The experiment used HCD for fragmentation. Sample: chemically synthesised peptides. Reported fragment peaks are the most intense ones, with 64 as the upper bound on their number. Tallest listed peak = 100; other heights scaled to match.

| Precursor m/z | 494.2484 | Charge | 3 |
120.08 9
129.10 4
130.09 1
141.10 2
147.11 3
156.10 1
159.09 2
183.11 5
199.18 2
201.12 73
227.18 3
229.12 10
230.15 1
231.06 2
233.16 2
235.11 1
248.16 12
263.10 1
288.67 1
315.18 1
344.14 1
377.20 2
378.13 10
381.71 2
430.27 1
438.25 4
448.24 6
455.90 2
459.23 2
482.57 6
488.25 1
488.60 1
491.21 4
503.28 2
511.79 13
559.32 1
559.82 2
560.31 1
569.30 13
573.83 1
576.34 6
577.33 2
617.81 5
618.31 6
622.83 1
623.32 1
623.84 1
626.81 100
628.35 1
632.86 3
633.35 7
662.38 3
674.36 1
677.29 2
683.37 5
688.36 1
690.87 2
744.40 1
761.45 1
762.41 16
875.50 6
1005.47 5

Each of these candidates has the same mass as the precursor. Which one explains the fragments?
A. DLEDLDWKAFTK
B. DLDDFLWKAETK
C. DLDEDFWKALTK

Candidate B.

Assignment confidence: near certain, 99%
Marked peaks: 147.11 [y1] | 248.16 [y2] | 377.20 [y3] | 448.24 [y4] | 576.34 [y5] | 288.67 [y5(2+)] | 762.41 [y6] | 381.71 [y6(2+)] | 875.50 [y7] | 438.25 [y7(2+)] | 511.79 [y8(2+)] | 569.30 [y9(2+)] | 626.81 [y10(2+)] | 455.90 [y11(3+)] | 229.12 [b2] | 344.14 [b3] | 129.10 [y1-18] | 130.09 [y1-17] | 230.15 [y2-18] | 744.40 [y6-18] | 617.81 [y10-18(2+)] | 618.31 [y10-17(2+)] | 674.36 [y11-18(2+)] | 201.12 [a2] | 231.06 [DD internal] | 235.11 [DF-28 internal] | 263.10 [DF internal] | 315.18 [WK internal] | 378.13 [DDF internal] | 491.21 [LDDF internal] | 120.08 [imm(F)] | 159.09 [imm(W)]